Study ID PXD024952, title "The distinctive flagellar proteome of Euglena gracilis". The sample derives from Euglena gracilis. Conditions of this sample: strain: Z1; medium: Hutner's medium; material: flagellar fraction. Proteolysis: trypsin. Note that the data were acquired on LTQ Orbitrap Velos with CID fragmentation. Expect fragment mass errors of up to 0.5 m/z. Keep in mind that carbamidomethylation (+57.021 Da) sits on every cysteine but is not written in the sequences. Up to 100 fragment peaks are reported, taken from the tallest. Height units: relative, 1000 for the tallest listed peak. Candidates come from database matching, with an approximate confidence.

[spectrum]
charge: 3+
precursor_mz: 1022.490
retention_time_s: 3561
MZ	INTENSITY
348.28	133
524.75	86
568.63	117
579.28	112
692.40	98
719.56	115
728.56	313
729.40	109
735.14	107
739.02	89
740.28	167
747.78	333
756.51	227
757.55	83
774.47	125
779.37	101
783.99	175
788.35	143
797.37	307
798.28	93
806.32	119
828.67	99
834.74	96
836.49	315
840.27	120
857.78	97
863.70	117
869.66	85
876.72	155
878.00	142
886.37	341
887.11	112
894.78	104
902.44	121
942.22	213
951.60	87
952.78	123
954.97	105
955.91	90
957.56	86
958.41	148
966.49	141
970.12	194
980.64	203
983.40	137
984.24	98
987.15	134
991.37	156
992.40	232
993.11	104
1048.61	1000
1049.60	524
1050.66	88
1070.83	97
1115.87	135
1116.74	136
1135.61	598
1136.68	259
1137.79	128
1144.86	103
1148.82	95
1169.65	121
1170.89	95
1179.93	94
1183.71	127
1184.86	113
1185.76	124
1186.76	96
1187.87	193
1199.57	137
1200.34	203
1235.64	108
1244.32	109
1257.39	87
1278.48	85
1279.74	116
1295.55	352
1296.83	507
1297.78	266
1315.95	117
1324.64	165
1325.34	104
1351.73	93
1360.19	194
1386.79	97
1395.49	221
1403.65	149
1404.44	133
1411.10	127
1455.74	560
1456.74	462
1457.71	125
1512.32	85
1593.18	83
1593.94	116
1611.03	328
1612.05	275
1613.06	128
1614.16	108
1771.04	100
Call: LLTNLLGHTGYLNTVCCSPDGSLCASGGK 0.99
Monoisotopic mass: 3064.4416 Da
Interpreted peaks: {"348.28": "y4", "579.28": "y6", "692.40": "y7", "779.37": "y8", "836.49": "y9", "951.60": "y10", "1048.61": "y11", "1135.61": "y12", "1295.55": "y13", "1455.74": "y14", "728.56": "y14^2", "828.67": "y16^2", "942.22": "y18^2", "1199.57": "y23^2", "1183.71": "b11", "1296.83": "b12", "756.51": "b14^2", "1611.03": "b15", "806.32": "b15^2", "1771.04": "b16", "886.37": "b16^2", "1115.87": "b20^2", "1187.87": "b22^2", "1244.32": "b23^2", "747.78": "b14-H2O^2", "1049.60": "y11 13C", "1136.68": "y12 13C", "1184.86": "b11 13C", "1297.78": "b12 13C", "1456.74": "y14 13C", "1612.05": "b15 13C"}